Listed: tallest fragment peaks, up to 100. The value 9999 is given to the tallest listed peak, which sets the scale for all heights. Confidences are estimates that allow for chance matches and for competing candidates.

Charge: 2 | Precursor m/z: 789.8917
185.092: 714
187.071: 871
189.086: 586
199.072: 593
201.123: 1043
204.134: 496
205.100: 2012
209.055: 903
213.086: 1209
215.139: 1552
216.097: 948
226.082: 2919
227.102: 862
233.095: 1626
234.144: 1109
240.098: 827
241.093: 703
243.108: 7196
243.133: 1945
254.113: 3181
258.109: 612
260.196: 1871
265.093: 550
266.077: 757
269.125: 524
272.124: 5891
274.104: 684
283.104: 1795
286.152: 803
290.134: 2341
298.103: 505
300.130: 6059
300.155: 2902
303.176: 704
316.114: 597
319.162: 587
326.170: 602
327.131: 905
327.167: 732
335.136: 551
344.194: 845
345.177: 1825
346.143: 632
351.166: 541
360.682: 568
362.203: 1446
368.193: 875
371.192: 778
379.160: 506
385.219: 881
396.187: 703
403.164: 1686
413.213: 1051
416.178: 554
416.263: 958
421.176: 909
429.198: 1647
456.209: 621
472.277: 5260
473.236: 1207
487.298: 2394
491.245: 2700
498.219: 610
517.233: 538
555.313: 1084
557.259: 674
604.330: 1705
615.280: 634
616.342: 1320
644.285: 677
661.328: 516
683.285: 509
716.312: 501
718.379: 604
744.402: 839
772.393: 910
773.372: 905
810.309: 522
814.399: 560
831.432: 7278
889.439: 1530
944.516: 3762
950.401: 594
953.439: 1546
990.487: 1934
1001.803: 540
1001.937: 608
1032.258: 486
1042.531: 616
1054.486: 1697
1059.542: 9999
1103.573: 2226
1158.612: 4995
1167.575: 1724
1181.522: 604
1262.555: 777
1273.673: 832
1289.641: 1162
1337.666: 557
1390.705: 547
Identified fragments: 189.086 = b2, 272.124 = b3-H2O, 286.152 = y2-NH3, 290.134 = b3, 303.176 = y2, 346.143 = internal-MVD, 403.164 = b4-H2O, 416.178 = internal-SQEA, 416.263 = y3, 421.176 = b4, 487.298 = y4, 616.342 = y5, 744.402 = y6, 814.399 = y7-NH3, 831.432 = y7, 944.516 = y8, 1059.542 = y9, 1158.612 = y10, 1289.641 = y11, 1390.705 = y12
Match: STTMVDISQEALQR [99%]
Chemical formula: C64H111N19O25S | Calculated mass: 1577.7719 Da | Mass error: -1.9 ppm | Share of listed intensity explained: 33% | Cleavages seen: 11 of 13 | Taxon: Chlorobaculum tepidum
Further peaks fit a co-eluting peptide: NQGIITGNYM[Oxidation]PDLK (2+), giving 243.108 = b2, 260.196 = y2, 300.130 = b3, 413.213 = b4, 472.277 = y4, 953.439 = y8, 1054.486 = y9, 1167.575 = y10

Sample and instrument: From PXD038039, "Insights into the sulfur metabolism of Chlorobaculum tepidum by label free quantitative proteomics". In terms of species, the sample is from Chlorobaculum tepidum TLS. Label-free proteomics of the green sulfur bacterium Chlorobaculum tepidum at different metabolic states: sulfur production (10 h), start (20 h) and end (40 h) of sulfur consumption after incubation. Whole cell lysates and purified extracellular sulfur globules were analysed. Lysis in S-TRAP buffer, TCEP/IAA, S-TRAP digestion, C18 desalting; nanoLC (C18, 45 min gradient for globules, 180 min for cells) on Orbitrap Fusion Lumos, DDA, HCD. Sample conditions: material: whole cell lysate; time: 20 hours post incubation. Protease used: trypsin. Ion dissociation was performed by HCD.